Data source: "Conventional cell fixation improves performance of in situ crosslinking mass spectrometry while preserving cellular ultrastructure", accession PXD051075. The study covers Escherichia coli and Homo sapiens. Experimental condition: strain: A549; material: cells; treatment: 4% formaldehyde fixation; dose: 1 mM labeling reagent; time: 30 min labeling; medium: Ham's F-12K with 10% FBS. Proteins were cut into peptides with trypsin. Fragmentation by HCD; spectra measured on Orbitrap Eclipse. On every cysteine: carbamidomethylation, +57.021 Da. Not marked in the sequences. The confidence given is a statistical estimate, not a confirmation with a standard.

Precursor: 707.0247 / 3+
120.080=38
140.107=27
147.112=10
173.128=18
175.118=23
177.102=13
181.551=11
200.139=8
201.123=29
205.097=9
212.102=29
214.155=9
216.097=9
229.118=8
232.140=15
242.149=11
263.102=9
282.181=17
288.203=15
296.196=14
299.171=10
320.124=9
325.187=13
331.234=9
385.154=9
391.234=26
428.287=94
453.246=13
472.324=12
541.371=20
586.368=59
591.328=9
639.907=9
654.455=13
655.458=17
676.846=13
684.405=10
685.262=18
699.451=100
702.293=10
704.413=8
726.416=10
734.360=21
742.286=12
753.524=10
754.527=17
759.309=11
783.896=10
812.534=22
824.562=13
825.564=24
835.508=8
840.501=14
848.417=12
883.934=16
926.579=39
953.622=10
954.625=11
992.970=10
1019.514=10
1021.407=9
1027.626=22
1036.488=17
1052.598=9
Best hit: QLCDNAGFDATNILNK[Propionyl]LR [0.90]
Mods: propionylation on K16
Molecular formula: C90H147N27O30S
Precursor mass error: -0.2 ppm
Bonds covered: 12 of 17
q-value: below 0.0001
Protein match: T-complex protein 1 subunit eta (CCT7, Q99832)
Residues: 448-465
Organism: Homo sapiens
Marked peaks: 120.080 is Imm-F, 175.118 is y1, 214.155 is a2, 242.149 is b2, 288.203 is y2, 320.124 is int. GFD, 385.154 is b3-NH3, 472.324 is y3, 586.368 is y4, 685.262 is b6-NH3, 699.451 is y5, 702.293 is b6, 742.286 is b7-NH3, 759.309 is b7, 812.534 is y6, 926.579 is y7, 1021.407 is b9, 1027.626 is y8